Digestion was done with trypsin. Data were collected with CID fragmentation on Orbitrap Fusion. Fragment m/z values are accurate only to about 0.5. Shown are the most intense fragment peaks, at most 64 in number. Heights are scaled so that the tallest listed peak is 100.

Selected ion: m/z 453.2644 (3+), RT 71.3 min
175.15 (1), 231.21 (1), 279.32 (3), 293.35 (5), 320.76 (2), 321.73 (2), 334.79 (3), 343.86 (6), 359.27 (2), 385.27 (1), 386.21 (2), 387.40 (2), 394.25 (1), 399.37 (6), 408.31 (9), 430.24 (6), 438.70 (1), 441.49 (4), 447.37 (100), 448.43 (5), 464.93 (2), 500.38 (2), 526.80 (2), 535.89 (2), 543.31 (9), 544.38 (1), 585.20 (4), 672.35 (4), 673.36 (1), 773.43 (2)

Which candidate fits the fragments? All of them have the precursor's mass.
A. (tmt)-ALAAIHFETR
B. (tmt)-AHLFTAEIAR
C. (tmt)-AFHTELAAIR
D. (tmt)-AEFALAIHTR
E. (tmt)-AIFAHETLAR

(C)
Ion types: b and y; matched: 1 for A, 4 for B, 15 for C, 4 for D and 5 for E.

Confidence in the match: very strong
Ions assigned: prec-H2O³⁺ 447.37, y5 543.31, b5²⁺ 408.31, b4²⁺ 343.86, b5-H2O²⁺ 399.37, b3²⁺ 293.35, b3 585.20, y6 672.35, y7 773.43, b7²⁺ 500.38, b6²⁺ 464.93, y5 isotope 544.38, y6 isotope 673.36